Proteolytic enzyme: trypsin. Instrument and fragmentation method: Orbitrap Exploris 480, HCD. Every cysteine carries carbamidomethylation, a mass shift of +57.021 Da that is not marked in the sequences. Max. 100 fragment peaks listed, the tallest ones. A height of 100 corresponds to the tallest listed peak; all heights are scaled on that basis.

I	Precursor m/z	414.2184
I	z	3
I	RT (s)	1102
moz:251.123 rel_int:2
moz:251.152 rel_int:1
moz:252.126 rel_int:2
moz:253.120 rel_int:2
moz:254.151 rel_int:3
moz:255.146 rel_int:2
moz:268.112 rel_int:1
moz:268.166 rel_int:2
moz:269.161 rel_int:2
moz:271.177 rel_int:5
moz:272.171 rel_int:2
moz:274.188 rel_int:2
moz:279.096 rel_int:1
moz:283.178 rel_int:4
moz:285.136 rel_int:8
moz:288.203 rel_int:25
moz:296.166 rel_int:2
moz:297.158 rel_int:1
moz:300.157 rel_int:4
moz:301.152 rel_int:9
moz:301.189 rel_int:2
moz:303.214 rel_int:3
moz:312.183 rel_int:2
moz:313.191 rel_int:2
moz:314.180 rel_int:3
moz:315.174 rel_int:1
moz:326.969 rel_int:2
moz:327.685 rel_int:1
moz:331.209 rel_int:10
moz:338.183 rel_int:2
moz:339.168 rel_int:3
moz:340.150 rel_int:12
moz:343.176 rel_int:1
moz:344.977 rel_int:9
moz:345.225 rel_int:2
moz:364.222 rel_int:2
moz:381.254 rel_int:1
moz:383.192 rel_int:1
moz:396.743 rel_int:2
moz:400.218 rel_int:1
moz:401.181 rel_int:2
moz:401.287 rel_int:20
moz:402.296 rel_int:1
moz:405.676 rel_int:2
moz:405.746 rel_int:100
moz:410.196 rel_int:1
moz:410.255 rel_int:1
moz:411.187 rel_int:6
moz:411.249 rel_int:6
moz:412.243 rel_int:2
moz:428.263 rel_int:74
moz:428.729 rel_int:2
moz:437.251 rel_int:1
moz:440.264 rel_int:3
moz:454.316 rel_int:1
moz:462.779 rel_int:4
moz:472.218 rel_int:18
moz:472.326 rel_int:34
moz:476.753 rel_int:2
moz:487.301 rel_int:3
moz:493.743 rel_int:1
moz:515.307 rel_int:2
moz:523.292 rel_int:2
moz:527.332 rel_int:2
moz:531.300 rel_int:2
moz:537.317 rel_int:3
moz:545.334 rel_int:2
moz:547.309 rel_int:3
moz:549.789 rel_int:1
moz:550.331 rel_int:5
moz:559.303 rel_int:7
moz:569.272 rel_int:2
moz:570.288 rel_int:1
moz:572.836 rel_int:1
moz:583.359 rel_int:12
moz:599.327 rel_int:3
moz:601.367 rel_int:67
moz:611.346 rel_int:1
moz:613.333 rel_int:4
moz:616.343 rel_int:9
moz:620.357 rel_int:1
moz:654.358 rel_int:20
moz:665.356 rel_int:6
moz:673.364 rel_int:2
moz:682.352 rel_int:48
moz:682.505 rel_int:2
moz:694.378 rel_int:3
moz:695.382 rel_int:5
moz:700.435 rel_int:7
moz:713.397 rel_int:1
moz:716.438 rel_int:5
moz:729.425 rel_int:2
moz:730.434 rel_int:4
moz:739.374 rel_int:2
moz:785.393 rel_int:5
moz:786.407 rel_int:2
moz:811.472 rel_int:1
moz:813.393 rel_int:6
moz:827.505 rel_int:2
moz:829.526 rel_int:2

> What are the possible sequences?
DREAPLMPGVR
Match confidence: secure

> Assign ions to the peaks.
int(PGV): 254.15
y2: 274.19
b5++: 285.14
y3-NH3: 314.18
y3: 331.21
b3: 401.18
y4-H2O: 410.26
y4: 428.26
b4: 472.22
y9-NH3++: 476.75
y5: 559.30
b5: 569.27
a6: 654.36
b6: 682.35
b7: 813.39

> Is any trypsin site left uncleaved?
1 missed: after R2.